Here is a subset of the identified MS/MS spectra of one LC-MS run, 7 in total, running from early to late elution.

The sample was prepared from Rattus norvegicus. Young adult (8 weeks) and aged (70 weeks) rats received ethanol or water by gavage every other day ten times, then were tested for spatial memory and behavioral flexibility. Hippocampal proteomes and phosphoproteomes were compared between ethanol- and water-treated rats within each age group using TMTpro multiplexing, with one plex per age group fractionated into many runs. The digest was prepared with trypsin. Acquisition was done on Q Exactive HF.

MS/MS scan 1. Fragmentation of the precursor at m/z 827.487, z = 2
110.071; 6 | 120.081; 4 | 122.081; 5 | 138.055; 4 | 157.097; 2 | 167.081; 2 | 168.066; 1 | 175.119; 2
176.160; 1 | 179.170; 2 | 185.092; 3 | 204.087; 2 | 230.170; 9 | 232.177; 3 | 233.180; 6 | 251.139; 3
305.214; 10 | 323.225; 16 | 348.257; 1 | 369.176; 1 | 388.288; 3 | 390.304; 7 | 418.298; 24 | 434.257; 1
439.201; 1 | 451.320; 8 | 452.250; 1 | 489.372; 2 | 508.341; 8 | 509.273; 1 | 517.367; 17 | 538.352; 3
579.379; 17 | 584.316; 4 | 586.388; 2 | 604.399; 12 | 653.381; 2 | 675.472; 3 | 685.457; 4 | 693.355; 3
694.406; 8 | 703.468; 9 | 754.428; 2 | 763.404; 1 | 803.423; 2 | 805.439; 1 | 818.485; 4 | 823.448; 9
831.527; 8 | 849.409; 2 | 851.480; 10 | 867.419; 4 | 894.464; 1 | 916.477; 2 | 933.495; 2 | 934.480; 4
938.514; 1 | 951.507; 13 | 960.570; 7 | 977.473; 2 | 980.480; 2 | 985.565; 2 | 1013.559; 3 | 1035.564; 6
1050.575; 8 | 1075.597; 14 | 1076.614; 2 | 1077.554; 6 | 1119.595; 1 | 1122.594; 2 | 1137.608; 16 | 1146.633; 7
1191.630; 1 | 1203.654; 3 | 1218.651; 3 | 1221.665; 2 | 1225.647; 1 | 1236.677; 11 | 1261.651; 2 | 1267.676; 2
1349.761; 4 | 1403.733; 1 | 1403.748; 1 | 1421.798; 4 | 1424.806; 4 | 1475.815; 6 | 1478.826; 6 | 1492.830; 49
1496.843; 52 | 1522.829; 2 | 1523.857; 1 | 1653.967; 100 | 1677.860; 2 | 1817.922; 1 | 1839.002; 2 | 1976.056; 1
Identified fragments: 451.320 is y1 +K[+304.2071], 508.341 is y2 +G, 579.379 is y3 +A, 694.406 is y4 +D, 823.448 is y5 +E, 951.507 is y6 +Q, 1050.575 is y7 +V, 1137.608 is y8 +S, 1236.677 is y9 +V, 418.298 is b1 +[+304.2071]-L, 517.367 is b2 +V, 604.399 is b3 +S, 703.468 is b4 +V, 831.527 is b5 +Q, 960.570 is b6 +E, 1075.597 is b7 +D, 1146.633 is b8 +A, 1203.654 is b9 +G, 805.439 is y5-H2O, 933.495 is y6-H2O, 934.480 is y6-NH3, 1119.595 is y8-H2O, 586.388 is b3-H2O, 685.457 is b4-H2O, 390.304 is a1, 489.372 is a2, 675.472 is a4, 818.485 is p-H2O^2, 1653.967 is p, 305.214 is tag ion
Top candidate: [+304.2071]-LVSVQEDAGK[+304.2071], 99%
Stretches of unproven order: none

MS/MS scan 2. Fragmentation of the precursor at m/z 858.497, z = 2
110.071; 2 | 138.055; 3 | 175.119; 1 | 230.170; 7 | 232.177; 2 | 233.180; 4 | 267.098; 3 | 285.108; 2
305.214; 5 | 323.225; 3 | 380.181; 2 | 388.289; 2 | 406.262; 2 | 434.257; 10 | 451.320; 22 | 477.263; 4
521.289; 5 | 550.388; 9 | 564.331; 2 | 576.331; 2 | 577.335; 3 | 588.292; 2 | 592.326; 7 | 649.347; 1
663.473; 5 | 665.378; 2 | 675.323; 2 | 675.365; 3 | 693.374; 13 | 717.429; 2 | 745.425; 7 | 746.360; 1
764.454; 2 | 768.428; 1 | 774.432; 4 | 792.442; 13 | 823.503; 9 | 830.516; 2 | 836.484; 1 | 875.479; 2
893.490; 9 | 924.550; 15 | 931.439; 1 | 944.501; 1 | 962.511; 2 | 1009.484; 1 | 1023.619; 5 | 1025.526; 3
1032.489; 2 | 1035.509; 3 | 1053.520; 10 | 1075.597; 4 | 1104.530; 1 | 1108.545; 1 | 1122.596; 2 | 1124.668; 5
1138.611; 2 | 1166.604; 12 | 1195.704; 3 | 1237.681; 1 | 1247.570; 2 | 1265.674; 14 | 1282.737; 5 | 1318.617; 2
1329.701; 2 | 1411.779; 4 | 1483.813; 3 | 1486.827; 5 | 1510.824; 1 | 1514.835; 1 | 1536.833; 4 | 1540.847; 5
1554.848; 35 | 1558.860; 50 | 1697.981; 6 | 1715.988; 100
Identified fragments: 451.320 is y1 +K[+304.2071], 550.388 is y2 +V, 663.473 is y3 +L, 823.503 is y4 +C[+57.0215], 924.550 is y5 +T, 1023.619 is y6 +V, 1124.668 is y7 +T, 1195.704 is y8 +A, 1282.737 is y9 +S, 434.257 is b1 +[+304.2071]-E, 521.289 is b2 +S, 592.326 is b3 +A, 693.374 is b4 +T, 792.442 is b5 +V, 893.490 is b6 +T, 1053.520 is b7 +C[+57.0215], 1166.604 is b8 +L, 1265.674 is b9 +V, 675.365 is b4-H2O, 774.432 is b5-H2O, 875.479 is b6-H2O, 1035.509 is b7-H2O, 406.262 is a1, 564.331 is a3, 665.378 is a4, 1025.526 is a7, 1138.611 is a8, 1237.681 is a9, 1715.988 is p, 305.214 is tag ion
Top candidate: [+304.2071]-ESATVTC[+57.0215]LVK[+304.2071], 99%
Stretches of unproven order: none

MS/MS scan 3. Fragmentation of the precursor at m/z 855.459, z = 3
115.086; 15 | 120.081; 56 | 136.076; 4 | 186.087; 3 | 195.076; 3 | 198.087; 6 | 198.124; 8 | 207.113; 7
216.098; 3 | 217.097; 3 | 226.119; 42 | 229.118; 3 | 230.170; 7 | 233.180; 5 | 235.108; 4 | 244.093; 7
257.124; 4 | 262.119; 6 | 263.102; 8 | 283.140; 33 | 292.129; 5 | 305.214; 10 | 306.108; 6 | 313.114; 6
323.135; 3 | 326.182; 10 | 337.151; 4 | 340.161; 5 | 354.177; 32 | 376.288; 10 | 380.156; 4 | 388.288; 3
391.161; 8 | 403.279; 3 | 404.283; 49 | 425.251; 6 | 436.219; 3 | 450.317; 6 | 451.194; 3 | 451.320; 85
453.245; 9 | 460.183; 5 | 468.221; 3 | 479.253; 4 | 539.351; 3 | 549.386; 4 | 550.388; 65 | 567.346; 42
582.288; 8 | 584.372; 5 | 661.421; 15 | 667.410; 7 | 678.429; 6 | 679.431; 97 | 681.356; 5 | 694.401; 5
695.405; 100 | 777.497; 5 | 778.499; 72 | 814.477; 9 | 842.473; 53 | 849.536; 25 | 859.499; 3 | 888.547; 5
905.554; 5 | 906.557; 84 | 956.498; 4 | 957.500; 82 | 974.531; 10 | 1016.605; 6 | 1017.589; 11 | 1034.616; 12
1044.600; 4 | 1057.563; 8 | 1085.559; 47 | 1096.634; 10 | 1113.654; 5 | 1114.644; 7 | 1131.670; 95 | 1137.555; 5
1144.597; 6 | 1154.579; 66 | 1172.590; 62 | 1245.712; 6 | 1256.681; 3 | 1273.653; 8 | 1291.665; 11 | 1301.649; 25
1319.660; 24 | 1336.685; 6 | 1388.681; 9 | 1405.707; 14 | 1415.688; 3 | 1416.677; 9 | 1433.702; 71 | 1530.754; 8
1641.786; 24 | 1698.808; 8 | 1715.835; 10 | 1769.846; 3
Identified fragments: 451.320 is y1 +K[+304.2071], 550.388 is y2 +V, 679.431 is y3 +E, 778.499 is y4 +V, 849.536 is y5 +A, 906.557 is y6 +G, 1034.616 is y7 +Q, 1131.670 is y8 +P, 1245.712 is y9 +N, 404.283 is b1 +[+304.2071]-V, 567.346 is b2 +Y, 695.405 is b3 +Q, 842.473 is b4 +F, 957.500 is b5 +D, 1085.559 is b6 +Q, 1172.590 is b7 +S, 1319.660 is b8 +F, 1433.702 is b9 +N, 1530.754 is b10 +P, 1715.835 is b12 +QG, 661.421 is y3-H2O, 888.547 is y6-H2O, 1016.605 is y7-H2O, 1017.589 is y7-NH3, 1113.654 is y8-H2O, 1114.644 is y8-NH3, 1154.579 is b7-H2O, 1301.649 is b8-H2O, 1415.688 is b9-H2O, 1416.677 is b9-NH3, 1641.786 is b11-NH3, 1698.808 is b12-NH3, 1769.846 is b13-NH3, 376.288 is a1, 539.351 is a2, 667.410 is a3, 814.477 is a4, 1057.563 is a6, 1144.597 is a7, 1291.665 is a8, 1405.707 is a9, 186.087 is int QG, 198.087 is int QS-H2O, 198.124 is int PQ-CO, 207.113 is int SF-CO, 216.098 is int QS, 217.097 is int SF-H2O, 226.119 is int PQ, 229.118 is int VE, 235.108 is int SF, 244.093 is int DQ, 257.124 is int QGA, 262.119 is int FN, 263.102 is int FD, 283.140 is int PQG, 292.129 is int YQ, 340.161 is int NPQ, 354.177 is int PQGA, 391.161 is int QFD, 453.245 is int PQGAV, 582.288 is int PQGAVE, 120.081 is imm. F, 136.076 is imm. Y, 305.214 is tag ion
Top candidate: [+304.2071]-VYQFDQSFNPQGAVEVK[+304.2071], 99%
Stretches of unproven order: none

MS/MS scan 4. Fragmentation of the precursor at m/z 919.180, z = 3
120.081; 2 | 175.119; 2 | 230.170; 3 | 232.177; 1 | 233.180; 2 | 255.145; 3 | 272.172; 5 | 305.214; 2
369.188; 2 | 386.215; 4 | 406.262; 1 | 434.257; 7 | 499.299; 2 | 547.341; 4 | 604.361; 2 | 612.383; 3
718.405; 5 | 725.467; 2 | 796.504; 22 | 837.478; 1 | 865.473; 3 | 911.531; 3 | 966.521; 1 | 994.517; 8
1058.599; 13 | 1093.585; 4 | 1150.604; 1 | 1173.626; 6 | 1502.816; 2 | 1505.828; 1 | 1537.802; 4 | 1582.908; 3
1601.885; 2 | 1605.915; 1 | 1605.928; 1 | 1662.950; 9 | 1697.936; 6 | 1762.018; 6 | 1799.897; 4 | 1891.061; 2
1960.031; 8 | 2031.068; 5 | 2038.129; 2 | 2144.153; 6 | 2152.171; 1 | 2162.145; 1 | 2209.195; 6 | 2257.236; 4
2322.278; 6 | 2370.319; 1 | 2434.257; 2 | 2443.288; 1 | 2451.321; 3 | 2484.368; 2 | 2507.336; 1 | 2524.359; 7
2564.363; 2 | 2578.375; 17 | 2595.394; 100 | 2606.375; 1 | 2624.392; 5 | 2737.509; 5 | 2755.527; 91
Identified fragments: 175.119 is y1 +R, 272.172 is y2 +P, 386.215 is y3 +N, 499.299 is y4 +I, 612.383 is y5 +L, 725.467 is y6 +L, 796.504 is y7 +A, 911.531 is y8 +D, 1058.599 is y9 +F, 1173.626 is y10 +D, 1605.928 is y11 +K[+304.2071], 1662.950 is y12 +G, 1762.018 is y13 +V, 1891.061 is y14 +E, 2038.129 is y15 +F, 2152.171 is y16 +N, 2209.195 is y17 +G, 2322.278 is y18 +I, 434.257 is b1 +[+304.2071]-E, 547.341 is b2 +I, 604.361 is b3 +G, 718.405 is b4 +N, 865.473 is b5 +F, 994.517 is b6 +E, 1093.585 is b7 +V, 1150.604 is b8 +G, 1582.908 is b9 +K[+304.2071], 1697.936 is b10 +D, 1960.031 is b12 +FD, 2031.068 is b13 +A, 2144.153 is b14 +L, 2257.236 is b15 +L, 2370.319 is b16 +I, 2484.368 is b17 +N, 255.145 is y2-NH3, 369.188 is y3-NH3, 406.262 is a1, 837.478 is a5, 966.521 is a6, 2755.527 is p, 120.081 is imm. F, 305.214 is tag ion
Top candidate: [+304.2071]-EIGNFEVGK[+304.2071]DFDALLINPR, 99%
Stretches of unproven order: none

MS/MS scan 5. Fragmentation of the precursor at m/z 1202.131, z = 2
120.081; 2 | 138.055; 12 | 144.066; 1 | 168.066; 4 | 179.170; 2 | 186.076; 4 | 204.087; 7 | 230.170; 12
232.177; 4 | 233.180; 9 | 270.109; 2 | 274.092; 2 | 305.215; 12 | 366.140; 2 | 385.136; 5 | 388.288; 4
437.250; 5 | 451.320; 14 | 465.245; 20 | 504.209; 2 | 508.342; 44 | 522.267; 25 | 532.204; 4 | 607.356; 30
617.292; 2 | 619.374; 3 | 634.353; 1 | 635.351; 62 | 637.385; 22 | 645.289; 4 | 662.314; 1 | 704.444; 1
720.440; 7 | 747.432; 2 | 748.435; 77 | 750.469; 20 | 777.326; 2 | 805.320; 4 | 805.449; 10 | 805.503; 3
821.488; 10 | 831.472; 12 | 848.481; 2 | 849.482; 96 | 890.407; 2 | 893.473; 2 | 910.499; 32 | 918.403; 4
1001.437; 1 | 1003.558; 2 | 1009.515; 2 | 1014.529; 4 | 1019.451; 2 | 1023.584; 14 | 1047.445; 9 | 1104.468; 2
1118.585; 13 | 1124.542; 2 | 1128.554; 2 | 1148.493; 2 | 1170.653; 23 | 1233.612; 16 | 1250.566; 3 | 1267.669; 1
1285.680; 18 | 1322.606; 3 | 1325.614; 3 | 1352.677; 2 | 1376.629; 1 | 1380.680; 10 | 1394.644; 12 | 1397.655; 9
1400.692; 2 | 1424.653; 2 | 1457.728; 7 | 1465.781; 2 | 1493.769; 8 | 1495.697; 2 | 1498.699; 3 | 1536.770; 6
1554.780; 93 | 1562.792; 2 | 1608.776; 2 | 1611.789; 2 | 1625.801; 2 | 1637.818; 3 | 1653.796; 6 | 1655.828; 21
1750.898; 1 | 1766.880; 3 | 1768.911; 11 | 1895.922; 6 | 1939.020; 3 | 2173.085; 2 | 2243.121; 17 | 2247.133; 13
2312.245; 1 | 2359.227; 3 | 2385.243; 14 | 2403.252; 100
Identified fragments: 451.320 is y1 +K[+304.2071], 508.342 is y2 +G, 637.385 is y3 +E, 750.469 is y4 +L, 910.499 is y5 +C[+57.0215], 1023.584 is y6 +L, 1170.653 is y7 +F, 1285.680 is y8 +D, 1457.728 is y10 +GD, 1554.780 is y11 +P, 1655.828 is y12 +T, 1768.911 is y13 +L, 1939.020 is y15 +GI, 465.245 is b1 +[+304.2071]-C[+57.0215], 522.267 is b2 +G, 635.351 is b3 +I, 748.435 is b4 +L, 849.482 is b5 +T, 1003.558 is b7 +PG, 1118.585 is b8 +D, 1233.612 is b9 +D, 1380.680 is b10 +F, 1493.769 is b11 +L, 1653.796 is b12 +C[+57.0215], 1766.880 is b13 +L, 1895.922 is b14 +E, 619.374 is y3-H2O, 893.473 is y5-NH3, 1267.669 is y8-H2O, 1536.770 is y11-H2O, 1637.818 is y12-H2O, 1750.898 is y13-H2O, 831.472 is b5-H2O, 437.250 is a1, 607.356 is a3, 720.440 is a4, 821.488 is a5, 1352.677 is a10, 1625.801 is a12, 2403.252 is p, 270.109 is int PGD, 385.136 is int PGDD, 532.204 is int PGDDF, 645.289 is int PGDDFL, 120.081 is imm. F, 305.215 is tag ion
Top candidate: [+304.2071]-C[+57.0215]GILTPGDDFLC[+57.0215]LEGK[+304.2071], 99%
Stretches of unproven order: none

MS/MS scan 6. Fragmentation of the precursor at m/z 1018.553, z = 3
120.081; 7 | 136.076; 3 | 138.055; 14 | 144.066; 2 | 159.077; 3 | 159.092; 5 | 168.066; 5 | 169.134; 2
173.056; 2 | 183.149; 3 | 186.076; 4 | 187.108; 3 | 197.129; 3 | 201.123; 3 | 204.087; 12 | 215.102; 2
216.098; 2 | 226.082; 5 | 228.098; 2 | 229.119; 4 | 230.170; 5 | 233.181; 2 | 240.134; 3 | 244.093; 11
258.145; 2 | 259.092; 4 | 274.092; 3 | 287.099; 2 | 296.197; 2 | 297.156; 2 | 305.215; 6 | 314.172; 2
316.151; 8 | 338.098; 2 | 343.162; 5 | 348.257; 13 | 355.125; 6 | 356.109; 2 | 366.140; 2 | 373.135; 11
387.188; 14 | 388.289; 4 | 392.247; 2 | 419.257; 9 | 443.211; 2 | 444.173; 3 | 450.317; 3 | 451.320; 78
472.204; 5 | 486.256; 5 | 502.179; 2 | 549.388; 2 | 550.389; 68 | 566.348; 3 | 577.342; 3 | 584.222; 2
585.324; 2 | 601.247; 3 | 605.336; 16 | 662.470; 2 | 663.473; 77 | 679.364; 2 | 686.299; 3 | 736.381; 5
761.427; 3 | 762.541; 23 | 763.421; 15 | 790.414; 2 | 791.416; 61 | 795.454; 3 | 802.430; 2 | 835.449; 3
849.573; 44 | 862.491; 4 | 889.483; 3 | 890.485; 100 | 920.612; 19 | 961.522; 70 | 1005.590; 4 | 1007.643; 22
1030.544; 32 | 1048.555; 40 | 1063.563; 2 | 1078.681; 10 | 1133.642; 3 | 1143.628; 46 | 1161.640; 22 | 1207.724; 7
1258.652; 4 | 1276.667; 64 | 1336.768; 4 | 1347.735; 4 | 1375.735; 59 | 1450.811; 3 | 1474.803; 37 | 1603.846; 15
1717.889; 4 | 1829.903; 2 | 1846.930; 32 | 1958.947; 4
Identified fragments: 451.320 is y1 +K[+304.2071], 550.389 is y2 +V, 663.473 is y3 +I, 762.541 is y4 +V, 849.573 is y5 +S, 920.612 is y6 +A, 1007.643 is y7 +S, 1078.681 is y8 +A, 1207.724 is y9 +E, 1336.768 is y10 +E, 1450.811 is y11 +N, 419.257 is b1 +[+304.2071]-N, 605.336 is b2 +W, 791.416 is b3 +W, 890.485 is b4 +V, 961.522 is b5 +A, 1048.555 is b6 +S, 1161.640 is b7 +I, 1276.667 is b8 +D, 1375.735 is b9 +V, 1474.803 is b10 +V, 1603.846 is b11 +E, 1717.889 is b12 +N, 1846.930 is b13 +E, 1030.544 is b6-H2O, 1143.628 is b7-H2O, 1258.652 is b8-H2O, 1829.903 is b13-NH3, 1958.947 is b14-NH3, 577.342 is a2, 763.421 is a3, 862.491 is a4, 1133.642 is a7, 1347.735 is a9, 159.077 is int AS, 187.108 is int SV, 201.123 is int SI, 215.102 is int DV, 216.098 is int EN-CO, 226.082 is int EN-H2O, 229.119 is int ID, 240.134 is int VAS-H2O, 244.093 is int EN, 258.145 is int VAS, 259.092 is int EE, 314.172 is int DVV, 316.151 is int SID, 343.162 is int VEN, 355.125 is int ENE-H2O, 373.135 is int ENE, 387.188 is int ASID, 443.211 is int DVVE, 444.173 is int NEEA, 472.204 is int VENE, 502.179 is int ENEE, 159.092 is imm. W, 305.215 is tag ion
Top candidate: [+304.2071]-NWWVASIDVVENEEASASVIVK[+304.2071], 99%
Stretches of unproven order: none

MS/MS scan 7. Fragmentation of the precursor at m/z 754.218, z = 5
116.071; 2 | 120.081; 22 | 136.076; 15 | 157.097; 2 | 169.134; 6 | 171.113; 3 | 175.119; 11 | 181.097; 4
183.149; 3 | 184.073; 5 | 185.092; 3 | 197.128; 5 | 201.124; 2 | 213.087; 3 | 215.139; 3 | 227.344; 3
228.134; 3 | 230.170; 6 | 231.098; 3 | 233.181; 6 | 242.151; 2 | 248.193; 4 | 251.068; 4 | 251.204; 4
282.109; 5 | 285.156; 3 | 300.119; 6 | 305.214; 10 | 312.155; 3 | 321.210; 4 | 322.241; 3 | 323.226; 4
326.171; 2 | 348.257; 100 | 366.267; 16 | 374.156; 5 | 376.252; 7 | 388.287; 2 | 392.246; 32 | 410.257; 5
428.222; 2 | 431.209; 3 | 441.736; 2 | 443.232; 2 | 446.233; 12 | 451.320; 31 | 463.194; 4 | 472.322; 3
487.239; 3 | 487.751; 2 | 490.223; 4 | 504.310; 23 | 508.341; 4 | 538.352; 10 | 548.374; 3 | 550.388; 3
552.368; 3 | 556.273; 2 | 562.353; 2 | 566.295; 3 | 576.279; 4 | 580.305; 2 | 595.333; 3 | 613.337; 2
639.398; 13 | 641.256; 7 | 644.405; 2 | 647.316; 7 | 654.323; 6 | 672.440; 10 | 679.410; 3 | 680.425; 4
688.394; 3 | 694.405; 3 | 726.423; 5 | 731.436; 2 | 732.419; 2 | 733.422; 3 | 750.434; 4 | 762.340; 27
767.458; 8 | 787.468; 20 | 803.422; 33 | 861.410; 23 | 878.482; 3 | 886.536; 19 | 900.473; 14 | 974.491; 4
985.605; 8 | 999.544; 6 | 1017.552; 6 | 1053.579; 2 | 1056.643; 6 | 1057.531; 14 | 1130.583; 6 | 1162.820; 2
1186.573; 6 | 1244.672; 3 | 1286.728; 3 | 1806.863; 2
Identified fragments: 451.320 is y1 +K[+304.2071], 538.352 is y2 +S, 639.398 is y3 +T, 767.458 is y4 +Q, 1017.552 is y6 +SY, 376.252 is b1 +[+304.2071]-A, 504.310 is b2 +Q, 688.394 is b4 +PS, 803.422 is b5 +D, 900.473 is b6 +P, 999.544 is b7 +V, 1130.583 is b8 +M, 750.434 is y4-NH3, 348.257 is a1, 228.134 is int AGV, 282.109 is int PSD-H2O, 285.156 is int GVQ, 300.119 is int PSD, 312.155 is int DPV, 443.232 is int MLPT, 613.337 is int PTMIGL, 136.076 is imm. Y, 305.214 is tag ion
Top candidate: [+304.2071]-AQPSDPVMLPTMIGLLAEAGVQLLSYQTSK[+304.2071], 90%
Stretches of unproven order: P3-S4, L9-L24, S25-Y26